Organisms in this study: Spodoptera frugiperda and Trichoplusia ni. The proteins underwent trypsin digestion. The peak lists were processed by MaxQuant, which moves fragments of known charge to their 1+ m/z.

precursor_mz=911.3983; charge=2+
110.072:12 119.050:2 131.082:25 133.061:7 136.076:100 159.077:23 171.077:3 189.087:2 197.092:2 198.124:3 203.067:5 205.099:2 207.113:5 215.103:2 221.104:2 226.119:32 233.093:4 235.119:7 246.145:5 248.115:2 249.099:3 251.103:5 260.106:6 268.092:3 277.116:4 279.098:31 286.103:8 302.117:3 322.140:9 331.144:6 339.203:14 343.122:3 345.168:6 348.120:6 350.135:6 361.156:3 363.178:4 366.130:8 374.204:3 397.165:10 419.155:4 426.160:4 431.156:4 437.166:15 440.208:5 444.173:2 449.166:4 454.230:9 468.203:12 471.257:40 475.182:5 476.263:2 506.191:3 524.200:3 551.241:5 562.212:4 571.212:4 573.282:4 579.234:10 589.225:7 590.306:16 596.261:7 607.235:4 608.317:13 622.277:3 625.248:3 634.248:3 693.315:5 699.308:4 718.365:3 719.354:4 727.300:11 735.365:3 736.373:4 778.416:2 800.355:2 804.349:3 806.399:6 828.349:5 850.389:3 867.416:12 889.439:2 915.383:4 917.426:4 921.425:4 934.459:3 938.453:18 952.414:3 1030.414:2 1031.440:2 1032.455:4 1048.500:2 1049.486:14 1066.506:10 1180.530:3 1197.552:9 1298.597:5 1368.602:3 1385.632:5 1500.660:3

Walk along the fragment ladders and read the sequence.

From precursor m/z 911.3983 and charge 2+, the neutral mass comes to 1820.782 Da.

From the C-terminus, the y series, with water plus one proton (19.018) as its origin:
y1 133.061: +114.043 = N
y2 246.145: +113.084 = L/I
y3 374.204: +128.059 = Q
y4 471.257: +97.053 = P
y5 608.317: +137.060 = H
y6 736.373: +128.056 = Q
y7 867.416: +131.043 = M
y8 938.453: +71.037 = A
y9 1066.506: +128.053 = Q
y10 1197.552: +131.046 = M
y11 1298.597: +101.045 = T
y12 1385.632: +87.035 = S
y13 1500.660: +115.028 = D
What is left from the last y ion to MH+: 321.13 = an open gap

Start at 1.007 (a proton) and follow the b series from the N-terminus:
b2 159.077: +158.070 = tentatively A + S, or G + T, order unknown
b3 322.140: +163.063 = Y
b4 437.166: +115.026 = D
b5 524.200: +87.034 = S
b6 625.248: +101.048 = T

These steps get as far as [158.070]YDSTMQAMQHPQLN, leaving the gaps open. Read L as L or I.

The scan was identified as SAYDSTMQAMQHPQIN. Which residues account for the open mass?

- SA: calculated 158.069, observed 158.070
Calculated mass 1820.782 Da; observed 1820.782 Da.

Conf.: near certain, 99%
Annotated peaks: Y immonium (136.076); y4 (471.257); int. PQ (226.119); int. YD (279.098); a2 (131.082); b2 (159.077); y8 (938.453); b4 (437.166); y9-NH3 (1049.486); int. PQI (339.203); y5 (608.317); H immonium (110.072); y7 (867.416); int. AMQH (468.203); int. MQH (397.165); y9 (1066.506); y4-NH3 (454.230); y10 (1197.552); b3 (322.140); int. YDS (366.130); y1 (133.061); int. HP (235.119); int. MQ (260.106); int. AYD (350.135); int. MQA (331.144); int. YDS-H2O (348.120); int. YD-CO (251.103); y12 (1385.632); y2 (246.145); y11 (1298.597); int. DS (203.067); y12 2+ (693.315); b6-H2O (607.235); y8-NH3 (921.425); y6-NH3 (719.354); b4-H2O (419.155); y6 (736.373); int. QHP (363.178); int. ST-H2O (171.077); int. PQ-CO (198.124); b6 (625.248); y13 (1500.660); y10-NH3 (1180.530); b5-H2O (506.191); y12-NH3 (1368.602); y7-NH3 (850.389); b5 (524.200); y3 (374.204); int. TMQ (361.156); int. HPQI (476.263); int. ST (189.087)